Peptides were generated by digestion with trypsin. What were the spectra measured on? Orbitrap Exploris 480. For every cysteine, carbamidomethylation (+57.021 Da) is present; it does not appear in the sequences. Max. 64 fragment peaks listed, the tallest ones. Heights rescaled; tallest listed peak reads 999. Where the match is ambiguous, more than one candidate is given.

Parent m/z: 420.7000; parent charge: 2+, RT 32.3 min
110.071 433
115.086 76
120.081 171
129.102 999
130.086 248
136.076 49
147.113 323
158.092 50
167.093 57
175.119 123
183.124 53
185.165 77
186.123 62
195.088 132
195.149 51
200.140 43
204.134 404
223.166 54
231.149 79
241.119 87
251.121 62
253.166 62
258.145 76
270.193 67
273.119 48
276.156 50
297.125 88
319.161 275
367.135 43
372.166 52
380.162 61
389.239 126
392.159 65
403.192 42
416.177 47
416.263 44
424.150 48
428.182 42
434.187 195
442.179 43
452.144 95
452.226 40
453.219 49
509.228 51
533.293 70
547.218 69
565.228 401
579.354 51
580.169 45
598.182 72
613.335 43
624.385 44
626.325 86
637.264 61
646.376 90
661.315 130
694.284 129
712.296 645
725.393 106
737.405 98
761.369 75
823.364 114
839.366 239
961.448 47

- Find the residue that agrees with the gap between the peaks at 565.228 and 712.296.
  Between the peaks lies a gap of 147.068, matching phenylalanine (F), for which the residue mass is 147.068.

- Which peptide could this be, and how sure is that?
  - KFMDN[Deamidated]GK	0.99

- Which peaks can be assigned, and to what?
  120.081	immonium F
129.102	y1-H2O
130.086	y1-NH3
147.113	y1
186.123	y2-H2O
204.134	y2
319.161	y3
416.177	y4-H2O
434.187	y4
547.218	y5-H2O
565.228	y5
637.264	b5
694.284	b6
712.296	y6

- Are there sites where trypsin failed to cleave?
  1, namely after K1.

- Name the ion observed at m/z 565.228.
  The annotation at m/z 565.228 is y5, which stands for the last 5 residues (MDNGK), charge 1+.

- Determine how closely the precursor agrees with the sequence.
  The deviation from the calculated m/z of 420.6996 is +0.8 ppm.